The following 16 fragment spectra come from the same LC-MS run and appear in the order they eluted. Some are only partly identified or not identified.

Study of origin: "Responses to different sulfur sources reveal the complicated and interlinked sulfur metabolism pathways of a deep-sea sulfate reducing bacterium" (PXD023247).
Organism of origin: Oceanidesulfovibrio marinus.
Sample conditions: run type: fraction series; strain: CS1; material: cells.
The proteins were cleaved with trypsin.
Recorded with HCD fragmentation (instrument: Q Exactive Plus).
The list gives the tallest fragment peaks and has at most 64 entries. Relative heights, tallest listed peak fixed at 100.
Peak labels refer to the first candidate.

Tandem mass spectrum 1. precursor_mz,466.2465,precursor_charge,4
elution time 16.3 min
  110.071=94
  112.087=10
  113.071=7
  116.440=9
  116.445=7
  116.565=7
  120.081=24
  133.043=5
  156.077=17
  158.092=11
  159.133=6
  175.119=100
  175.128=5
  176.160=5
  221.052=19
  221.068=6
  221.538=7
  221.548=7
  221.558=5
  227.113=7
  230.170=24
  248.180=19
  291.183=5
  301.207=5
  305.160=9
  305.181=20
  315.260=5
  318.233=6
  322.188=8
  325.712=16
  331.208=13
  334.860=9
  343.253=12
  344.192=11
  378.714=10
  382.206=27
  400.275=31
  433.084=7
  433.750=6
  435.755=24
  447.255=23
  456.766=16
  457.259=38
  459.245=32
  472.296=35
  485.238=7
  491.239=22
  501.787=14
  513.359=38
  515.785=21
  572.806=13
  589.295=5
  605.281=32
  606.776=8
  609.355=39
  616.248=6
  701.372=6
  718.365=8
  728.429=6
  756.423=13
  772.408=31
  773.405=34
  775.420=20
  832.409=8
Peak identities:
175.12  y1
110.07  Imm-H
513.36  b3
605.28  y5
400.28  b2
382.21  b9³⁺
230.17  tag ion
447.26  b7²⁺
491.24  y4
515.79  b8²⁺
325.71  b4²⁺
572.81  b9²⁺
331.21  y3
344.19  b8³⁺
158.09  y1-NH3
112.09  Imm-R-NH3
718.37  y6
322.19  internal LHA
832.41  y7
606.78  y11²⁺
485.24  y8²⁺
301.21  b1
133.04  Imm-C(cam)
Best hit: [TMT6plex]-AVLHAGDHNLNC[Carbamidomethyl]GVR (confidence 99%)
PTMs: a TMT 6/10/11-plex tag on the N-terminus and carbamidomethylation on C12; Chemical formula: C75[13C]4H129N26[15N]O23S; Intensity explained: 48%; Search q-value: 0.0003; From protein: DUF3536 domain-containing protein (DQK91_14060, A0A6P1ZH06); Location: 581-595

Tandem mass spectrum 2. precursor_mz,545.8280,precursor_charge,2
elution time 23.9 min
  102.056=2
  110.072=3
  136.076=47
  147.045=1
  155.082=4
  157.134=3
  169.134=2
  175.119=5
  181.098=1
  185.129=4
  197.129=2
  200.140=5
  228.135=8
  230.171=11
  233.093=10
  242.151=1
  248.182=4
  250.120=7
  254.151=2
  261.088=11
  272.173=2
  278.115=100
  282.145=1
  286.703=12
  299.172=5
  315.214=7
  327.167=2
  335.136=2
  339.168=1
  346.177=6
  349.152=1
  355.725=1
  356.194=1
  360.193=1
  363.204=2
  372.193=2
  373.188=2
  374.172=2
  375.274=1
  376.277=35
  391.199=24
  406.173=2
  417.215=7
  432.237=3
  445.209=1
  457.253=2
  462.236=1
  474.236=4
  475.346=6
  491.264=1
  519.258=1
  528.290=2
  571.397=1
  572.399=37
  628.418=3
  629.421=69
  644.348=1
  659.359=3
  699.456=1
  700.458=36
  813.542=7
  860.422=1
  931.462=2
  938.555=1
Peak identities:
278.12  b2
629.42  y4
136.08  Imm-Y
572.40  y3
700.46  y5
376.28  y1
391.20  b3
261.09  b2-NH3
230.17  tag ion
228.14  internal NL
250.12  a2
813.54  y6
315.21  y4²⁺
475.35  y2
299.17  internal NLA
200.14  internal NL-CO
155.08  internal GP
185.13  internal LA
157.13  internal LA-CO
169.13  internal PV-CO
254.15  internal GPV
374.17  b3-NH3
197.13  internal PV
373.19  b3-H2O
363.20  a3
462.24  b4
519.26  b5
356.19  internal NLAG
242.15  internal LAG
445.21  b4-NH3
491.26  a5
Best hit: YNLAGPVK[TMT6plex] (confidence 99%)
PTMs: a TMT 6/10/11-plex tag on K8; Chemical formula: C48[13C]4H84N11[15N]O13; Intensity explained: 83%; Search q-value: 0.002; From protein: sulfate adenylyltransferase (sat, A0A6P1ZKR7); Location: 164-171

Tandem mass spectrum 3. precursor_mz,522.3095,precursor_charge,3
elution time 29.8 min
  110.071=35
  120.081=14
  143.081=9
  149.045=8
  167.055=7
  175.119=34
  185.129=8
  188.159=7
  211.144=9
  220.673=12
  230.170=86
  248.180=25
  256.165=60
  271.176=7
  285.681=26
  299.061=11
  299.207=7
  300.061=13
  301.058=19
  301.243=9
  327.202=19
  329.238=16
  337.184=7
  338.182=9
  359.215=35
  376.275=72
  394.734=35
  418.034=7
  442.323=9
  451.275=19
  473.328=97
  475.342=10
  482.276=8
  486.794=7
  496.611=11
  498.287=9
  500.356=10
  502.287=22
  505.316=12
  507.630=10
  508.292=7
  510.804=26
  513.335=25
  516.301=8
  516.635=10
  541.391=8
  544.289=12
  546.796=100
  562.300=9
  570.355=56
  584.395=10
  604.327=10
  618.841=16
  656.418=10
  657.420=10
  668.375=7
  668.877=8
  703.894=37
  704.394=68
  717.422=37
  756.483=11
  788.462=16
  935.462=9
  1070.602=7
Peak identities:
473.33  y2
230.17  tag ion
376.28  y1
329.24  b1
618.84  y10²⁺
516.64  prec-NH3³⁺
301.24  a1
562.30  y9²⁺
442.32  b2
516.30  prec-H2O³⁺
541.39  b3
Best hit: [TMT6plex]-VLVGATGQDPK[TMT6plex] with a sodium ion in place of a proton (+21.982 Da); the site is not settled (confidence 90%)
From protein: Iron-sulfur cluster carrier protein (DQK91_17290, A0A6P1ZEL3); Location: 382-392

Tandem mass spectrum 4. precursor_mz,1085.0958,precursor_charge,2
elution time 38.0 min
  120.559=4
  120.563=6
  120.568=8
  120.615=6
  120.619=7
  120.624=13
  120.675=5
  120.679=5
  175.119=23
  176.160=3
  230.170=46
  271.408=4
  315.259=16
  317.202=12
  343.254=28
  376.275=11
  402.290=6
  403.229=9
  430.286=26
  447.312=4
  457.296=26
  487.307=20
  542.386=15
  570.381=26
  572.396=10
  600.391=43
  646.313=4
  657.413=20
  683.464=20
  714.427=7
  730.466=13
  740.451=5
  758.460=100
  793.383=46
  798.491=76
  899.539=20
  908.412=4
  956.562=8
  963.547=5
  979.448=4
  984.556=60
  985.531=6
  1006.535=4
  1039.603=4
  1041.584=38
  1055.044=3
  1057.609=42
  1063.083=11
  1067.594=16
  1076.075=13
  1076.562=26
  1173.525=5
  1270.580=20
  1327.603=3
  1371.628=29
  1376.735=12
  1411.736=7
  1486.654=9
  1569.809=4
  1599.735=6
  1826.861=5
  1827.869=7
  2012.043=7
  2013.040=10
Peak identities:
758.46  b6
230.17  tag ion
600.39  b4
430.29  b2
657.41  b5
487.31  b3
730.47  a6
317.20  b1
376.28  y1
572.40  a4
1411.74  y11
402.29  a2
963.55  y7
740.45  b6-H2O
1569.81  y13
447.31  y2
1006.54  b8
Best hit: [TMT6plex]-SIGIGTPETVPAGQYAK[TMT6plex] with a sodium ion in place of a proton (+21.982 Da); the site is not settled (confidence 90%)
From protein: Molybdate ABC transporter substrate-binding protein (modA, A0A6P1ZHP4); Location: 135-151

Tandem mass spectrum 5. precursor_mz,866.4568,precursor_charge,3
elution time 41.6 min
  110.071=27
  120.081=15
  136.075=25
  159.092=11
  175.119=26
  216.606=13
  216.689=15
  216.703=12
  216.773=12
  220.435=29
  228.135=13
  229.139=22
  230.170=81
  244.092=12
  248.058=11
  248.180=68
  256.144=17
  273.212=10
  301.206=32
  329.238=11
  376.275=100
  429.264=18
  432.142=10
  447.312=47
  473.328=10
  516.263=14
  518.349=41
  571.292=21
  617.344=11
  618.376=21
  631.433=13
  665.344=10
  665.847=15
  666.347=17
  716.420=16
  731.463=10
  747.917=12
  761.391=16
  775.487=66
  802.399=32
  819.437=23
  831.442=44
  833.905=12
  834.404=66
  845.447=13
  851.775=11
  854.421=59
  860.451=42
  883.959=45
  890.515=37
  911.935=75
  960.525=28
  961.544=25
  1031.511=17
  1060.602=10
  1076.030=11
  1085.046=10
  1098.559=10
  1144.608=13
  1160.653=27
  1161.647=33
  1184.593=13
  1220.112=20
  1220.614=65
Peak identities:
376.28  y1
230.17  tag ion
775.49  y6
447.31  y2
883.96  y16²⁺
831.44  b6
860.45  prec-H2O³⁺
518.35  y3
890.52  y7
301.21  b1
819.44  y15²⁺
429.26  b2
1031.51  b8
716.42  b5
228.14  internal GAV
631.43  y4
1144.61  b9
617.34  b4
1076.03  y20-H2O²⁺
1085.05  y20²⁺
1098.56  y9
273.21  a1
Best hit: [TMT6plex]-AQSTVDEALQGAVADDGSIAAK[TMT6plex] with a sodium ion in place of a proton (+21.982 Da); the site is not settled (confidence 90%)

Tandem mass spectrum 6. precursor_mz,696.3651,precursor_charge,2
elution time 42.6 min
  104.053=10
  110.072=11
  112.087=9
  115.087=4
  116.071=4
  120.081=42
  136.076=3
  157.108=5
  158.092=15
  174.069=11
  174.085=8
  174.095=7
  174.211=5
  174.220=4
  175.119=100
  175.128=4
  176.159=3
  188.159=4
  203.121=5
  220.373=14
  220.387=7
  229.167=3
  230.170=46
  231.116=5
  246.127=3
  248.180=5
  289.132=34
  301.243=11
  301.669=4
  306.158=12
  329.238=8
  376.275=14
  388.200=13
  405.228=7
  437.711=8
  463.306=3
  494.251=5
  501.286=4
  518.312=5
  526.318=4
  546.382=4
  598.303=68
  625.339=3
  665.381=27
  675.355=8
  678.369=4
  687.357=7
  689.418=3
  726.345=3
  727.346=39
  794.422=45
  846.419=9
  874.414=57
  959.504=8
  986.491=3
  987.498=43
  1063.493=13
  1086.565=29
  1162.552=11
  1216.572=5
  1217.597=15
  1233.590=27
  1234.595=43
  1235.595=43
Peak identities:
175.12  y1
598.30  b4
874.41  b6
230.17  tag ion
794.42  y6
987.50  b7
120.08  Imm-F
727.35  b5
289.13  y2-NH3
1086.57  b8
665.38  y5
1217.60  b9
158.09  y1-NH3
388.20  y3-NH3
1063.49  y9
306.16  y2
301.24  a1
104.05  Imm-M
846.42  a6
112.09  Imm-R-NH3
959.50  a7
437.71  y7-NH3²⁺
329.24  b1
687.36  prec-H2O²⁺
405.23  y3
203.12  internal VM-CO
518.31  y4
231.12  internal VM
157.11  y1-H2O
501.29  b3
Best hit: [TMT6plex]-VDGD[Dehydrated]EFLVMR (confidence 75%) / [TMT6plex]-VD[Dehydrated]GDEFLVMR (confidence 15%)
Same sequence; the site is what is uncertain.
From protein: Co-chaperonin GroES (groES, A0A6P1ZKX3); Location: 77-86

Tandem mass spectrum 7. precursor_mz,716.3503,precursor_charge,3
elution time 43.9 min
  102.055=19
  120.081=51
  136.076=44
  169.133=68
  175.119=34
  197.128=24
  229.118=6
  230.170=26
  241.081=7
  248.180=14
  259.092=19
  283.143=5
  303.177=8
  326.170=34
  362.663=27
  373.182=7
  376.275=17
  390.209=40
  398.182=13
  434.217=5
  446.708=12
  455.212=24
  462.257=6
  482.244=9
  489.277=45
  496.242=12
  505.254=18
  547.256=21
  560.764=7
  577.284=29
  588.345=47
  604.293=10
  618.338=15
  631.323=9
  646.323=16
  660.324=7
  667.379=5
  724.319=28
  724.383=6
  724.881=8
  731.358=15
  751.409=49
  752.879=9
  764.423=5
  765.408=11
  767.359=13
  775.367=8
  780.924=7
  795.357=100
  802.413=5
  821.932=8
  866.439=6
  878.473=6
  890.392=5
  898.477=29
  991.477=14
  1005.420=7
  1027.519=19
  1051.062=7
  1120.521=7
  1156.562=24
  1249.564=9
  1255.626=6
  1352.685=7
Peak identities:
795.36  b5
169.13  internal PV-CO
120.08  Imm-F
751.41  y6
588.35  y5
489.28  y4
136.08  Imm-Y
390.21  y3
326.17  internal PVE
175.12  y1
898.48  y7
577.28  b3
724.32  b4
230.17  tag ion
197.13  internal PV
1156.56  y9
455.21  internal PVEE
259.09  internal EE
102.06  Imm-E
1027.52  y8
505.25  y8-H2O²⁺
731.36  b5-CH4SO
991.48  b7
767.36  a5
1249.56  b9
303.18  y2
660.32  b4-CH4SO
241.08  internal EE-H2O
1352.69  y11
373.18  y3-NH3
1120.52  b8
229.12  internal VE
1255.63  y10
462.26  b2
Best hit: [TMT6plex]-TMDM[Oxidation]APVEEFYVVSQR (confidence 99%)
PTMs: a TMT 6/10/11-plex tag on the N-terminus and oxidation on M4; Chemical formula: C91[13C]4H148N21[15N]O30S2; Intensity explained: 75%; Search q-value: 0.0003; From protein: DUF4198 domain-containing protein (DQK91_18590, A0A6P1ZCS2); Location: 53-68

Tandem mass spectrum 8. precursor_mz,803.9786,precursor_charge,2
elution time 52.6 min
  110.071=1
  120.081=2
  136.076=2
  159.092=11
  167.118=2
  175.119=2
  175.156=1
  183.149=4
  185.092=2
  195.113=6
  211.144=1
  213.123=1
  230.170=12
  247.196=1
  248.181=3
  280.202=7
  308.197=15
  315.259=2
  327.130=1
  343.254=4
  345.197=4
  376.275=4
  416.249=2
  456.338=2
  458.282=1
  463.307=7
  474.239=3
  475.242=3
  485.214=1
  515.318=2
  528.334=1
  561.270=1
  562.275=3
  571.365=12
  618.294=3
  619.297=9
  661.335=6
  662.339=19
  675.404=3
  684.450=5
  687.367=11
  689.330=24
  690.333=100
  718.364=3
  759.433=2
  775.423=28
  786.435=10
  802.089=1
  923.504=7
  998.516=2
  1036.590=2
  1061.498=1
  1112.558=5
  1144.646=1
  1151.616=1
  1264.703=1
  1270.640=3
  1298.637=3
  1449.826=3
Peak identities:
571.37  b3
230.17  tag ion
923.50  y6
463.31  y2
684.45  b4
343.25  b1
376.28  y1
1036.59  y7
120.08  Imm-F
315.26  a1
456.34  b2
1144.65  b8
1264.70  y9
1151.62  y8
Best hit: [TMT6plex]-ILDIPTFDSK[TMT6plex] (confidence 85%) / other (confidence 15%)
PTMs: a TMT 6/10/11-plex tag on the N-terminus and a TMT 6/10/11-plex tag on K10; Chemical formula: C69[13C]8H125N13[15N]2O21; Intensity explained: 16%; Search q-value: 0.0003

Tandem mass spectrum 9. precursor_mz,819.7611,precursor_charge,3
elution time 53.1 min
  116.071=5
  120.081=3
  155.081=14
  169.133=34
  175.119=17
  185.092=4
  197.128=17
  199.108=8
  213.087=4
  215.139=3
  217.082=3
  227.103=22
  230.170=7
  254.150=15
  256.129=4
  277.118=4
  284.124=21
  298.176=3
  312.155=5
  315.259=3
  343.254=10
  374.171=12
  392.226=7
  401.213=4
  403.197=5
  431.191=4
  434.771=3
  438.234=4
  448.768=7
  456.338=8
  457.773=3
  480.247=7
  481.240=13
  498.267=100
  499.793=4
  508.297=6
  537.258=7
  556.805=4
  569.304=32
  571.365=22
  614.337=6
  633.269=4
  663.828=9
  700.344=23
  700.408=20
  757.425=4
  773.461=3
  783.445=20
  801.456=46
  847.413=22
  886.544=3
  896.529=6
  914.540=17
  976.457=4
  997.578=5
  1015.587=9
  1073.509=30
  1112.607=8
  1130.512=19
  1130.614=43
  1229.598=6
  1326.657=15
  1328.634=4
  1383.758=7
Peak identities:
498.27  y4
801.46  b5
1130.61  b8
169.13  internal PV-CO
569.30  y5
1073.51  y9
700.34  y6
847.41  y7
227.10  internal PE
571.37  b3
284.12  internal GPE
700.41  b4
783.45  b5-H2O
197.13  internal PV
914.54  b6
175.12  y1
1326.66  y12
254.15  internal PVG
155.08  internal GP
481.24  y4-NH3
374.17  internal PEF
343.25  b1
1015.59  b7
663.83  y12²⁺
199.11  internal PE-CO
1112.61  b8-H2O
456.34  b2
230.17  tag ion
537.26  y9²⁺
1383.76  b11
480.25  internal PVGPE
1229.60  y11
896.53  b6-H2O
312.16  internal DPV
997.58  b7-H2O
401.21  y3
431.19  internal GPEF
976.46  y8
213.09  internal DP
277.12  internal EF
185.09  internal DP-CO
215.14  internal TI
120.08  Imm-F
315.26  a1
886.54  a6
773.46  a5
217.08  internal TD
Best hit: [TMT6plex]-ILDETITDPVGPEFMAPPER with an M+1 precursor (confidence 99%)
PTMs: a TMT 6/10/11-plex tag on the N-terminus; Chemical formula: C107[13C]4H175N24[15N]O35S; Intensity explained: 88%; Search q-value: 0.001; From protein: Aldo/keto reductase (DQK91_07495, A0A6P1ZMS0); Location: 309-328

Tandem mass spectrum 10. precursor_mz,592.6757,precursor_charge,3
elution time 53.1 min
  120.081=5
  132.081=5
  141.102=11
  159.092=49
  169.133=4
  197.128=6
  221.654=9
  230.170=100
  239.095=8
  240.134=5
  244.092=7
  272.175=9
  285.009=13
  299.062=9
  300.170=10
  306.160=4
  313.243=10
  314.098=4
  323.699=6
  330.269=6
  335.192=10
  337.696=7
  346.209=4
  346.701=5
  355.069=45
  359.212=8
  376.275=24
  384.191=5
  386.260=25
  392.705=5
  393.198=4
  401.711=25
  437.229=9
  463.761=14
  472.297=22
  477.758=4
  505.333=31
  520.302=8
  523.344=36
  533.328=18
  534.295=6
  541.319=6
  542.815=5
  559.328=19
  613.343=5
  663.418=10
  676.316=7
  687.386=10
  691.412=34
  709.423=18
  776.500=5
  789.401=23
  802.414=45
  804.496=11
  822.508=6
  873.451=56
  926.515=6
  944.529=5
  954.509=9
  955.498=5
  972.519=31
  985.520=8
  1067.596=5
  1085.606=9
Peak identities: -
Best hit: not identified

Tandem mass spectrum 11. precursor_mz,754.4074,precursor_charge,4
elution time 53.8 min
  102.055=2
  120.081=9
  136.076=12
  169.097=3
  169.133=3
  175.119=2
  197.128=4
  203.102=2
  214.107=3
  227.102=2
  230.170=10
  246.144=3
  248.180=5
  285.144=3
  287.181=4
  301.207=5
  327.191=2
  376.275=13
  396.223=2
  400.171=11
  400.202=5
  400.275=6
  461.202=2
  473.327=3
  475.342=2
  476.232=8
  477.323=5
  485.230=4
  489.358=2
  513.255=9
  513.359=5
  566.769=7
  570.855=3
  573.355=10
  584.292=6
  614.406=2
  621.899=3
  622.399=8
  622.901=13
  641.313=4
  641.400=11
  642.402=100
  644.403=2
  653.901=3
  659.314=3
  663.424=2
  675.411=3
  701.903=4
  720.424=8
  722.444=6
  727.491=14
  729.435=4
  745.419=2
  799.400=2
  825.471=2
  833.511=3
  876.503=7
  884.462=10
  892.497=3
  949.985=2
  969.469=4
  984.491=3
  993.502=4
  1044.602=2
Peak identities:
376.28  y1
136.08  Imm-Y
573.36  y4
884.46  b11²⁺
230.17  tag ion
120.08  Imm-F
720.42  y5
287.18  y4²⁺
701.90  b8²⁺
993.50  b13²⁺
570.86  b6²⁺
984.49  b13-H2O²⁺
833.51  y6
949.99  b12²⁺
745.42  b9²⁺
102.06  Imm-E
Best hit: [TMT6plex]-EDK[TMT6plex]PIVFDSYDMSPVLFGT[Dehydrated]GK[TMT6plex] (confidence 85%) / other (confidence 15%)
PTMs: a TMT 6/10/11-plex tag on the N-terminus, a TMT 6/10/11-plex tag on K3, dehydration on T19 and a TMT 6/10/11-plex tag on K21; Chemical formula: C131[13C]12H219N26[15N]3O39S; Intensity explained: 24%; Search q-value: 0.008

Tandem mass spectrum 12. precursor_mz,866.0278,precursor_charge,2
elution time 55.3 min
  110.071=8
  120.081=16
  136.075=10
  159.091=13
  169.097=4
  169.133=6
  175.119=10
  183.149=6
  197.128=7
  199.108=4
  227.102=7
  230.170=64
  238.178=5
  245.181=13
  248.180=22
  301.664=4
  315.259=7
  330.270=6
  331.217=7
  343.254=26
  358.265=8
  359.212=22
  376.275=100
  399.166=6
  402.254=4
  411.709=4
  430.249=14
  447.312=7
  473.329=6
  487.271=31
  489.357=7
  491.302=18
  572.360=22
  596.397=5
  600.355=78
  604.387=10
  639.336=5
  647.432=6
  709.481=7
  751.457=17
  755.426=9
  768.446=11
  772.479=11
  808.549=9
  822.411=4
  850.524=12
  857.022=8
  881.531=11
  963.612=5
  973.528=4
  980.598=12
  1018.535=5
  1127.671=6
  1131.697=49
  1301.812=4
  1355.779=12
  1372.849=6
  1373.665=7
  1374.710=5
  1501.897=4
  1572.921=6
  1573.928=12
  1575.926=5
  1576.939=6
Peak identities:
376.28  y1
600.36  b4
230.17  tag ion
1131.70  y8
487.27  b3
572.36  a4
359.21  b1
491.30  y2
751.46  y4
120.08  Imm-F
430.25  b2
1355.78  b11
980.60  b8
850.52  y5
881.53  b7
768.45  b6
604.39  y3
358.27  y1-H2O
857.02  prec-H2O²⁺
331.22  a1
1372.85  y11
1127.67  b9
963.61  y6
169.10  internal PA
1301.81  y10
402.25  a2
Best hit: [TMT6plex]-EAGLPAIVFIN[Deamidated]K[TMT6plex] (confidence 99%)
PTMs: a TMT 6/10/11-plex tag on the N-terminus, deamidation on N11 and a TMT 6/10/11-plex tag on K12; Chemical formula: C76[13C]8H137N15[15N]2O21; Intensity explained: 65%; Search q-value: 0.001; From protein: Elongation factor G (fusA, A0A6P1ZPD8); Location: 123-134

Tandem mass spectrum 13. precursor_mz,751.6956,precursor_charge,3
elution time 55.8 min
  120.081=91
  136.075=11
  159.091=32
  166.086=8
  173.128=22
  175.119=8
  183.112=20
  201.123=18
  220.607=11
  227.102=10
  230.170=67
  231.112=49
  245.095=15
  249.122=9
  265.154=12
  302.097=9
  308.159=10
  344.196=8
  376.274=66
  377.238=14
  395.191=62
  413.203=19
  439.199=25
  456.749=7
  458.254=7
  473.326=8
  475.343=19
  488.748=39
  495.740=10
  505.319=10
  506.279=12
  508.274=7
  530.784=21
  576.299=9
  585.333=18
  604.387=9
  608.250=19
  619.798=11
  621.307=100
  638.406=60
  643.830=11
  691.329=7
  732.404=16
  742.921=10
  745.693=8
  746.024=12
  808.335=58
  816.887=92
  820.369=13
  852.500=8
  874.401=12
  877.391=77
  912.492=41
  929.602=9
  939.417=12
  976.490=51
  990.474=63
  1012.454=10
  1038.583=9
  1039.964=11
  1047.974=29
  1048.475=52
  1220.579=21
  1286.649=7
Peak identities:
621.31  b3
816.89  y10²⁺
120.08  Imm-F
230.17  tag ion
376.27  y1
638.41  y3
159.09  Imm-W
475.34  y2
377.24  b1
506.28  b2
874.40  y11²⁺
746.02  prec-NH3³⁺
643.83  y8²⁺
136.08  Imm-Y
1038.58  y6
745.69  prec-H2O³⁺
852.50  y5
1286.65  y8
Best hit: [TMT6plex]-FEDWC[Carbamidomethyl]PEWVDYVK[TMT6plex] plus a sodium ion in place of a proton (+21.982 Da), site not determined (confidence 90%)
From protein: Sulfite reductase (tusE, A0A6P1ZFL0); Location: 22-34

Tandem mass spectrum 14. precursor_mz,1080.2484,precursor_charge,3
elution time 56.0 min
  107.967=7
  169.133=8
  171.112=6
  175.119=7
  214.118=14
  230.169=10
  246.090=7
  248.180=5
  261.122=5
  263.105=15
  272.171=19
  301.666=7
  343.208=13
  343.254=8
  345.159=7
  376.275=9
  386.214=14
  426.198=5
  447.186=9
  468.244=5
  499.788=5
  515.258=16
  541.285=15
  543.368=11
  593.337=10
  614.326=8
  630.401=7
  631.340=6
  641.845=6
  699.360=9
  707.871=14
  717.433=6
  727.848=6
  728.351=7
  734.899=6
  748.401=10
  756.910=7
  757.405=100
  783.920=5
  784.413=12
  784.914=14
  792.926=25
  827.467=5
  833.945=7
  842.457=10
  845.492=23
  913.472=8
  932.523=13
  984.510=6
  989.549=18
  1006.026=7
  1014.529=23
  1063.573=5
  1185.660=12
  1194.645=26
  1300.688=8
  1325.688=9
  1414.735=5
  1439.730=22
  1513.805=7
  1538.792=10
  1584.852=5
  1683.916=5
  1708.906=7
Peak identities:
1194.65  y11
845.49  b6
272.17  y2
989.55  b8
515.26  y4
541.29  y10²⁺
386.21  y3
932.52  b7
1185.66  b10
543.37  b3
230.17  tag ion
913.47  y8
614.33  y5
1300.69  b11
343.25  b1
1513.81  b13
175.12  y1
630.40  b4
717.43  b5
984.51  y9
1414.74  b12
1683.92  b15
468.24  internal PAGLE
426.20  internal PVDN
1584.85  b14
Best hit: [TMT6plex]-LSISSQSGPVDNVAVVNM[Oxidation]LPAGLEVENPR with an M+1 precursor (confidence 85%) / other (confidence 15%)
PTMs: a TMT 6/10/11-plex tag on the N-terminus and oxidation on M18; Chemical formula: C136[13C]4H234N37[15N]O47S; Intensity explained: 37%; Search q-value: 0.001

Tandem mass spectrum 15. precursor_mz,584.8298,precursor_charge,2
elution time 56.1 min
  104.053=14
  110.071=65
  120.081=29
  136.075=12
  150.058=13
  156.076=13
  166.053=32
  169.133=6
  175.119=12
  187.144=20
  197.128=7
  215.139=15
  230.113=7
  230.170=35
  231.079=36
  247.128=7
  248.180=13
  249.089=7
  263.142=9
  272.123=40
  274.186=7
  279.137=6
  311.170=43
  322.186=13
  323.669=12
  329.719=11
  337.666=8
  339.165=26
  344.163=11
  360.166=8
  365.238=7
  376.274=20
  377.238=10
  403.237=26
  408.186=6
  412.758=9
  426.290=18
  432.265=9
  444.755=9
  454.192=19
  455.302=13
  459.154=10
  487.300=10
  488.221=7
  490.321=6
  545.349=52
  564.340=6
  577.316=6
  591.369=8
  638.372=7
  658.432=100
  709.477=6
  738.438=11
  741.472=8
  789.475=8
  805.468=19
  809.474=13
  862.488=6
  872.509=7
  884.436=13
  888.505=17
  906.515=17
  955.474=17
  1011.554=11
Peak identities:
658.43  b4
545.35  b3
230.17  tag ion
805.47  b5
906.52  b6
888.51  b6-H2O
104.05  Imm-M
150.06  y1
432.27  b2
263.14  y2
741.47  b5-CH4SO
Best hit: [TMT6plex]-TTLLM[Oxidation]TLM (confidence 99%)
PTMs: a TMT 6/10/11-plex tag on the N-terminus and oxidation on M5; Chemical formula: C48[13C]4H94N9[15N]O15S2; Intensity explained: 28%; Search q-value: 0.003; From protein: ABC transporter ATP-binding protein (DQK91_11760, A0A6P1ZJG6); Location: 41-48

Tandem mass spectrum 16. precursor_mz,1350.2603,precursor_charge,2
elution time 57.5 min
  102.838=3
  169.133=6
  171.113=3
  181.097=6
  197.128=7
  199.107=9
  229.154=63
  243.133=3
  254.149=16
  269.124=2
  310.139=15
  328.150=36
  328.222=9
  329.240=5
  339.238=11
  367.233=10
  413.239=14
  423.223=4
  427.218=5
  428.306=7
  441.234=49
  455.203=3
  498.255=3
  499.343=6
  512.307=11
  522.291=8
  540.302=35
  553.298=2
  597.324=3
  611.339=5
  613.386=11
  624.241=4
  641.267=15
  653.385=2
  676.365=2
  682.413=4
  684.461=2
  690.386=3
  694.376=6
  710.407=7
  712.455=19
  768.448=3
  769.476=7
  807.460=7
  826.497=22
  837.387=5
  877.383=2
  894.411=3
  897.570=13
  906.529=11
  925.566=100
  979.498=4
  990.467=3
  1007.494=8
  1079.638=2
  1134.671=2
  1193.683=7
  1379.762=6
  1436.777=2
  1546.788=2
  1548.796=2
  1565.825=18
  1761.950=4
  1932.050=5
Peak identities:
925.57  b8
229.15  y2
441.23  internal LPTE
328.15  internal PTE
540.30  internal PTEIV
826.50  b7
712.46  b5
1565.83  b14
254.15  internal GVP
310.14  internal PTE-H2O
641.27  internal PGNWGE
897.57  a8
613.39  b4
367.23  internal PVGL
328.22  y3
199.11  internal PT
197.13  internal VP
428.31  b2
1193.68  b11
769.48  b6
169.13  internal VP-CO
499.34  b3
181.10  internal PT-H2O
1379.76  b12
329.24  b1
1932.05  b18
1761.95  b16
171.11  internal VA
768.45  y7
243.13  internal EI
455.20  internal PGNW
684.46  a5
1134.67  y11
1548.80  b14-NH3
1436.78  b13
653.39  y6-H2O
269.12  internal PGN
1079.64  b10
Best hit: [TMT6plex]-VVANVGGVPGNWGEPVGLPTEIVPL (confidence 98%)
PTMs: a TMT 6/10/11-plex tag on the N-terminus; Chemical formula: C122[13C]4H200N29[15N]O35; Intensity explained: 79%; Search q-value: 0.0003; From protein: DUF4198 domain-containing protein (DQK91_18590, A0A6P1ZCS2); Location: 137-161